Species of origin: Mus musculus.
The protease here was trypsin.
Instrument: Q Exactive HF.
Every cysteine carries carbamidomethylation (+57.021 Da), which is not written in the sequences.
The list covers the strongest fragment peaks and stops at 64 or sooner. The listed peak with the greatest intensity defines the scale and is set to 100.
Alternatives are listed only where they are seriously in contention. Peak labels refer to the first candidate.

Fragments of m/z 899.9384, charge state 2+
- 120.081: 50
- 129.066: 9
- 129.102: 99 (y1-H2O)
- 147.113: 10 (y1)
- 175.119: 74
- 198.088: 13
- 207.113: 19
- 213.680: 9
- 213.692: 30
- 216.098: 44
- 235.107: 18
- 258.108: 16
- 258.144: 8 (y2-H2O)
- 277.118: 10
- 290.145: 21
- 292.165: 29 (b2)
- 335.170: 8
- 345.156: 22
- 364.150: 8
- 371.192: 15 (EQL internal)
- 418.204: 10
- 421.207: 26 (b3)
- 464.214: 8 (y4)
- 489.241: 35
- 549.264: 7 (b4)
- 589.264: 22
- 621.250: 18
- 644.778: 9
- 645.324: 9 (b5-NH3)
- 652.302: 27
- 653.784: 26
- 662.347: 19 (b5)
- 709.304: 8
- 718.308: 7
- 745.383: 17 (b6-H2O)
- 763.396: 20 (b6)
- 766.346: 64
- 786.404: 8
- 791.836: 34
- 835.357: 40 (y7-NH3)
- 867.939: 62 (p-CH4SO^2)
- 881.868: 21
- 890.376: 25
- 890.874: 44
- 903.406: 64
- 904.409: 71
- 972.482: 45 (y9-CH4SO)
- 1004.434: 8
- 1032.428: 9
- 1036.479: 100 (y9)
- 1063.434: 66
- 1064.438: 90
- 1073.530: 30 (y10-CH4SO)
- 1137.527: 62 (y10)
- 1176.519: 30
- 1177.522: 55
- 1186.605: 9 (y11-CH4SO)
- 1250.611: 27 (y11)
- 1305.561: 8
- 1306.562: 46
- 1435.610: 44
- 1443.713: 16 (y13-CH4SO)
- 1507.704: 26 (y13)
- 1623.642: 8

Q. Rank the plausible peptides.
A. YKEQLTPSQLM[Oxidation]GMEK (confidence 95%)
Probably mixed in: GASFEELCHNYAQDR, charge 2, m/z 898.88; its peaks: b2 129.066, y1 175.119, b3 216.098, y2 290.145, y3 418.204, y4 489.241, b6 621.250, y5 652.302, y6 766.346, y7 903.406, y8 1063.434, y9 1176.519, y10 1305.561